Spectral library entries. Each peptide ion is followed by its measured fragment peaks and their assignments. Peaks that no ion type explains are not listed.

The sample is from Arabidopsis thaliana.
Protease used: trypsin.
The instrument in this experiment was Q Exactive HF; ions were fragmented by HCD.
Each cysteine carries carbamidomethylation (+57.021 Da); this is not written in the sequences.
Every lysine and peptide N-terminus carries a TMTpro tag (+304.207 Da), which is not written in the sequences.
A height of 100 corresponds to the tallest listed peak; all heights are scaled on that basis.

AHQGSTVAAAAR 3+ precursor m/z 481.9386
101.072 30 Q immonium
110.072 80 H immonium
112.087 30 R-NH3 immonium
157.109 10 y1-H2O
158.093 35 y1-NH3
175.119 100 y1
186.087 10 int. QG
229.130 12 y2-NH3
257.159 18 b2^2
285.155 8 int. AAAA
305.214 19 cleaved tag
317.195 10 y3
321.188 22 b3^2
348.257 15 a1
349.699 20 b4^2
376.252 81 b1
384.210 9 b5-H2O^2
388.230 17 y4
434.734 10 b6-H2O^2
459.268 51 y5
485.316 19 a2
513.311 53 b2
558.336 24 y6
659.385 16 y7
746.416 19 y8
803.437 58 y9
931.496 11 y10
Match confidence: firm, 99%

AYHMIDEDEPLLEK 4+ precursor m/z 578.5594
136.075 58 Y immonium
338.690 41 b3^2
404.210 23 b4^2
451.320 100 y1
518.263 21 b6^2
539.314 15 b2
562.351 33 y2-H2O
580.362 44 y2
582.788 17 b7^2
640.300 53 b8^2
693.447 33 y3
704.820 15 b9^2
807.415 16 b4
Match confidence: firm, 99%

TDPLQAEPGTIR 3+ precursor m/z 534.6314
101.071 23 Q immonium
102.055 33 E immonium
158.092 6 y1-NH3
175.119 36 y1
256.129 7 int. PGT
272.165 6 y5^2
288.202 6 y2
305.214 37 cleaved tag
406.262 13 b1
446.272 12 y4
521.289 100 b2
526.298 10 y5-NH3
543.325 71 y5
618.341 40 b3
672.367 9 y6
703.432 10 a4
731.425 28 b4
743.404 24 y7
854.437 8 y8-NH3
871.463 19 y8
Match confidence: firm, 99%

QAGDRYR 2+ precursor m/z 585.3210
112.087 12 R-NH3 immonium
136.076 7 Y immonium
157.109 8 y1-H2O
158.092 8 y1-NH3
175.119 38 y1
305.214 14 cleaved tag
338.182 39 y2
416.734 10 b5^2
433.273 23 b1
477.256 22 y3-NH3
494.284 60 y3
498.265 16 b6^2
504.310 8 b2
576.316 100 precursor-H2O^2
576.810 91 precursor-NH3^2
676.358 44 b4
978.497 10 b6-NH3
995.520 27 b6
Match confidence: good, 95%